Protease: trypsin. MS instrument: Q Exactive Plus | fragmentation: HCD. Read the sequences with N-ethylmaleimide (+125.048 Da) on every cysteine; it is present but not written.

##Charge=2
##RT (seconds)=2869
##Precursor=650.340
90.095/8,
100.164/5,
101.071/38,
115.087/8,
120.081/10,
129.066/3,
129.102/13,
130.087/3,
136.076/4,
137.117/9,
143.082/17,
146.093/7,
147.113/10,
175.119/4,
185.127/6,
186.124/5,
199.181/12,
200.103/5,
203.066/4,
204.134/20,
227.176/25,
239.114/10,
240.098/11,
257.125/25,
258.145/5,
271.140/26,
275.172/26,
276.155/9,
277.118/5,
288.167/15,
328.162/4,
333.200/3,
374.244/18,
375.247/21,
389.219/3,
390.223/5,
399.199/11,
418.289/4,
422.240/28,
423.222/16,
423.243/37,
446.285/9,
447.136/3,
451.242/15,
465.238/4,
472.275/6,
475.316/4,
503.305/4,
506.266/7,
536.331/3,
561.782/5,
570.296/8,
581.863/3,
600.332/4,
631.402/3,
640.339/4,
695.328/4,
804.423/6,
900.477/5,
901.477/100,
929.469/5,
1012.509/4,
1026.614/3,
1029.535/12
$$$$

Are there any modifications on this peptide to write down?
Yes, the following: a heavy SILAC label on R12.

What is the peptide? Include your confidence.
AAQQPGFQSSLR[+10.0083] (confidence 0.99)

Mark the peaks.
- y1, 185.127
- y4, 472.275
- y5, 600.332
- y7, 804.423
- y8, 901.477
- y8++, 451.242
- y9, 1029.535
- b2, 143.082
- b3, 271.140
- b4, 399.199
- y9-NH3, 1012.509
- y9-H2O++, 506.266
- y10-H2O++, 570.296
- a2, 115.087
- internal AQQ, 328.162
- imm. Q, 101.071
- imm. F, 120.081